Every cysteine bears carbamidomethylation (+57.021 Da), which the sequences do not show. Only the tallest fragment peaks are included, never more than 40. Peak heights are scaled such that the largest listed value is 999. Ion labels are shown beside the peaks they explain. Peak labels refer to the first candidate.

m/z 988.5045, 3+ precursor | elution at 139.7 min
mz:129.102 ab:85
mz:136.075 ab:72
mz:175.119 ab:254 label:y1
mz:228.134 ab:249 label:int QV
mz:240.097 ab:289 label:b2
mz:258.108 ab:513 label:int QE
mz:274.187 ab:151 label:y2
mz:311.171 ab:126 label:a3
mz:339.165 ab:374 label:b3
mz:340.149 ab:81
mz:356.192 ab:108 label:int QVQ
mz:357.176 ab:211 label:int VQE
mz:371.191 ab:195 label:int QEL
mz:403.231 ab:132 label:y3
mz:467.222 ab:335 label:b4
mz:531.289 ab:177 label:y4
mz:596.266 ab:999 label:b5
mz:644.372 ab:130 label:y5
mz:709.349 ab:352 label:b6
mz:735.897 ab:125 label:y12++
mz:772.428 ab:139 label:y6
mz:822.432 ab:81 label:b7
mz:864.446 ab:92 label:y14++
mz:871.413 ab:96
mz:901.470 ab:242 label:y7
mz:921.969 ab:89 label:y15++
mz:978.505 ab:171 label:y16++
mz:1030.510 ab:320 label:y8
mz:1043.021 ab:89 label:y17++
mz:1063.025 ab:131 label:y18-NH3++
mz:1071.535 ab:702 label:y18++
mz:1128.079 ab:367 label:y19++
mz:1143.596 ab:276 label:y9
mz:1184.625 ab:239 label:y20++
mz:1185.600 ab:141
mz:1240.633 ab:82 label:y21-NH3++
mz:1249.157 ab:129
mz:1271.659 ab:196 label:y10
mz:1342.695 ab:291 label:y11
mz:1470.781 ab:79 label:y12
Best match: (pyro)-QQVQELLGELDEQKAQLEEQLQEVR 99%
Molecular formula: C126H207N35O47
Backbone bonds with an ion: 22 of 24
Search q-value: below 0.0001
Protein match: Epidermal growth factor receptor substrate 15 (Eps15, P42567)
Protein's organism: Mus musculus
Measured neutral mass: 2962.492 Da

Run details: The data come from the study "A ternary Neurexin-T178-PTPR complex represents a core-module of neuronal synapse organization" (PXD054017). Organisms in this study: Mus musculus and Rattus norvegicus. Sample details: material: brain membrane fraction; treatment: none (input membranes); method: Q Exactive HF-X, HCD top25. Proteins were digested with trypsin. Fragment ions were generated by HCD.